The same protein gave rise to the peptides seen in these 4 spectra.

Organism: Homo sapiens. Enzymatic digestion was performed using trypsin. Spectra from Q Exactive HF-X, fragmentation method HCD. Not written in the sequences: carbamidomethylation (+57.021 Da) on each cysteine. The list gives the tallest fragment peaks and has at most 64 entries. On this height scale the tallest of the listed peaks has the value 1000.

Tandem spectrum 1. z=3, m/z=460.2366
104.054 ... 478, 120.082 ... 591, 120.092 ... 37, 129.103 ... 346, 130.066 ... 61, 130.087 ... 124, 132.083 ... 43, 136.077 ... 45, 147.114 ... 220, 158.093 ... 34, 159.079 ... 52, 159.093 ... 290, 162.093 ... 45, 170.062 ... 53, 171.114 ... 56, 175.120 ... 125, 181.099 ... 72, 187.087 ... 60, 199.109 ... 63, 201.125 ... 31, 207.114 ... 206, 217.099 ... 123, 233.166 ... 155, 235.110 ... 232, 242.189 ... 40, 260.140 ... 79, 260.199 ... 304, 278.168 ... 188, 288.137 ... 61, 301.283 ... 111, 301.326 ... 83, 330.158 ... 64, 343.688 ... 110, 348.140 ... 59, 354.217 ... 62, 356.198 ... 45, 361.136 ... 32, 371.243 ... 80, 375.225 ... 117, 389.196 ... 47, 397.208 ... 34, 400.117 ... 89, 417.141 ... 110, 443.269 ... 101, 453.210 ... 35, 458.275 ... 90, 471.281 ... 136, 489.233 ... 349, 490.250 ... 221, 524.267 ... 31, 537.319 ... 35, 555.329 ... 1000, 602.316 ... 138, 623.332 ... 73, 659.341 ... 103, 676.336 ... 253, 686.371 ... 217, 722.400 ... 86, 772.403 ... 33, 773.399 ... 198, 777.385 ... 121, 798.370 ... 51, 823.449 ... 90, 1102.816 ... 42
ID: KSASDLTWDN[+0.9840]LK - 99%
Annotated peaks:
129.103,y1-H2O
130.087,y1-NH3
147.114,y1
159.093,W immonium
199.109,b2-NH3
242.189,y2-H2O
260.199,y2
330.158,y5-NH3^2
356.198,b4-H2O
361.136,internal SASD
375.225,y3
389.196,y6^2
417.141,internal WDN[+0.9840]
489.233,b5
490.250,y4
602.316,b6
676.336,y5
777.385,y6

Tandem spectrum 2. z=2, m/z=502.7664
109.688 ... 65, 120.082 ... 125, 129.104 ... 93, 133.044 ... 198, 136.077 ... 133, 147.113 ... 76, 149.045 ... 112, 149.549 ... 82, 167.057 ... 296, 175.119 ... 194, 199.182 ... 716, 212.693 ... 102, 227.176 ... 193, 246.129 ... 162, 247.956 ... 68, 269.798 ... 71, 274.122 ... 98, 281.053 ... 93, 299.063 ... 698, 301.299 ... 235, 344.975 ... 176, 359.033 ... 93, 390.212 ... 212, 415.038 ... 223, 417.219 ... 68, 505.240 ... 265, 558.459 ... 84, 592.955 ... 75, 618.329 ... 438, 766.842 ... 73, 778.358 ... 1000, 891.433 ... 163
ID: LLCLDNTR - 99%
Annotated peaks:
133.044,C(cam) immonium
175.119,y1
199.182,a2
227.176,b2
246.129,internal LC-CO
274.122,internal LC
390.212,y3
505.240,y4
618.329,y5
778.358,y6
891.433,y7

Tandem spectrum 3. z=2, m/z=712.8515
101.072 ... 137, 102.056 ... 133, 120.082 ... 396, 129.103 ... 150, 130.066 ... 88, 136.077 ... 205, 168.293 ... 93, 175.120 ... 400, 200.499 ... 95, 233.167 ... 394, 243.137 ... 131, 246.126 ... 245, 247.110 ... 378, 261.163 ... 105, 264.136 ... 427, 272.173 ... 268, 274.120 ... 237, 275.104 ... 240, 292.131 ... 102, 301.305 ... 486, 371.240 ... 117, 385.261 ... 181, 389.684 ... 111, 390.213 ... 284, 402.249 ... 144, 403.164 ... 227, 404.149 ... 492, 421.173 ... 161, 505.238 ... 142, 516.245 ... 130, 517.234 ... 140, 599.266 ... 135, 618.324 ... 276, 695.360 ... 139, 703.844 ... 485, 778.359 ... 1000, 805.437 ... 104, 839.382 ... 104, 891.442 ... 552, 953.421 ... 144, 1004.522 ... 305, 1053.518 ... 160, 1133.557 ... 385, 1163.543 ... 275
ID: QYELLCLDNTR - 99%
Annotated peaks:
101.072,a1
102.056,E immonium
136.077,Y immonium
175.120,y1
243.137,internal EL
264.136,a2
274.120,b2-H2O
275.104,b2-NH3
292.131,b2
389.684,y6^2
390.213,y3
403.164,b3-H2O
404.149,b3-NH3
421.173,b3
505.238,y4
516.245,b4-H2O
517.234,b4-NH3
618.324,y5
703.844,parent-H2O^2
778.359,y6
891.442,y7
1004.522,y8
1133.557,y9

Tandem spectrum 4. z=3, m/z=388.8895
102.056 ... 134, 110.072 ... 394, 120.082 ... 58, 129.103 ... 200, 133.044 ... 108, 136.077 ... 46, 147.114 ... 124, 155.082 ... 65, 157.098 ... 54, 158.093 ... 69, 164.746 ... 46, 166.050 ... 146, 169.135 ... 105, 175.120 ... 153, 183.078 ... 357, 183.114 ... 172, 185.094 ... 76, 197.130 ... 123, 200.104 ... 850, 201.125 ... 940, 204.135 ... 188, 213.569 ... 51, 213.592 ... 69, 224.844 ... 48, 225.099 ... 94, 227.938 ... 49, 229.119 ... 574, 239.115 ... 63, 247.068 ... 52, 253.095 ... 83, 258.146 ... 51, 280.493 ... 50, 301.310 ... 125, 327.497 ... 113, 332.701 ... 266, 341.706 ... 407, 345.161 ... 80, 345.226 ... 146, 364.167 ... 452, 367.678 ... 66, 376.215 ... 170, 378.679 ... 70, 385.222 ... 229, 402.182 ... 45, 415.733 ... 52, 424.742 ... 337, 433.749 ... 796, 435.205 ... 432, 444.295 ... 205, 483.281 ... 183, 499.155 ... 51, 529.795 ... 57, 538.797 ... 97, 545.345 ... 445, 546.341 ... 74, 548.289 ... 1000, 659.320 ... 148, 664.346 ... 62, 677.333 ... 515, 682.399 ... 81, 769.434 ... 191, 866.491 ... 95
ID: AQVPSHTVVAR - 99%
Annotated peaks:
110.072,H immonium
157.098,internal PS-CO
158.093,y1-NH3
169.135,internal VP-CO
175.120,y1
183.078,b2-NH3
183.114,internal TV-H2O
185.094,internal PS
197.130,internal VP
200.104,b2
201.125,internal TV
225.099,internal SH
239.115,internal HT
332.701,y6-H2O^2
341.706,y6^2
345.226,y3
376.215,y7-H2O^2
385.222,y7^2
424.742,y8-H2O^2
433.749,y8^2
444.295,y4
483.281,y9^2
538.797,y10-NH3^2
545.345,y5
682.399,y6
769.434,y7
866.491,y8

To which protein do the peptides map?
Serotransferrin (TF, P02787).

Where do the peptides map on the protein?
QYELLCLDNTR (241-251), LLCLDNTR (244-251), AQVPSHTVVAR (263-273), KSASDLTWDNLK (453-464).

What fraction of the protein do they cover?
That is 34 of 698 residues, so 5%.